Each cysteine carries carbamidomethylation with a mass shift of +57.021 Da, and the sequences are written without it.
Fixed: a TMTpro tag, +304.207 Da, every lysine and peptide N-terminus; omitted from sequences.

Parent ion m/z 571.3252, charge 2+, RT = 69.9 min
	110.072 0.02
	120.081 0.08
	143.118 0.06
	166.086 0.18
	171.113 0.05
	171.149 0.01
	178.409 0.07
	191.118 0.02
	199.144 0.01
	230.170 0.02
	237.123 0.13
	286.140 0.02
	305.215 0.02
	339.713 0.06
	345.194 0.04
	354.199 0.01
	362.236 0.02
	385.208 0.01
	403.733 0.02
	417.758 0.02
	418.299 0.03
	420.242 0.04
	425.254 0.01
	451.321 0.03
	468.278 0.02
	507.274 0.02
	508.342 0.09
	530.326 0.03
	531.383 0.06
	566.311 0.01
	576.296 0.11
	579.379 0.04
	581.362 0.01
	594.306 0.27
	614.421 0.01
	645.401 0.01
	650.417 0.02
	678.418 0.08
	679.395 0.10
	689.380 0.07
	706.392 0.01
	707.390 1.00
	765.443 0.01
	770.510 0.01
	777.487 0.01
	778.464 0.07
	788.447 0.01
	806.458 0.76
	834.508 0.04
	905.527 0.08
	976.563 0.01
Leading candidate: DSSLVVAF
Probability: 99%
Close rivals: none found
Modified residues: only the fixed ones; Chemical formula: C46[13C]7H85N9[15N]2O16; Calculated mass: 1140.6351 Da; Precursor mass error: +0.6 ppm; Explained intensity: 79%; Backbone bonds with an ion: 7 of 7; Observed mass: 1140.636 Da; Termini: one end was not made by the enzyme; Order not shown by the fragments: none
Ions assigned: 707.390 is b4; 806.458 is b5; 594.306 is b3; 166.086 is y1; 237.123 is y2; 576.296 is b3-H2O; 679.395 is a4; 905.527 is b6; 120.081 is imm F; 689.380 is b4-H2O; 778.464 is a5; 143.118 is int(VA-CO); 171.113 is int(VA); 420.242 is b1; 507.274 is b2; 305.215 is intact tag; 566.311 is a3; 199.144 is int(VV); 171.149 is int(VV-CO); 788.447 is b5-H2O; 976.563 is b7

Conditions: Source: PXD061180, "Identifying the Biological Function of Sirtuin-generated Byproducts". Organism(s): Homo sapiens. The sample: strain: HCT116; material: cell lysate; extract: soluble fraction after 48-58 °C heat gradient; multiplexed treatments: water control, O-acetyl-ADP-ribose, ADP-ribose, nicotinamide, NAD, AMP (1 mM each). The protease here was trypsin. Tandem mass spectra were obtained on Orbitrap Fusion Lumos by means of HCD fragmentation.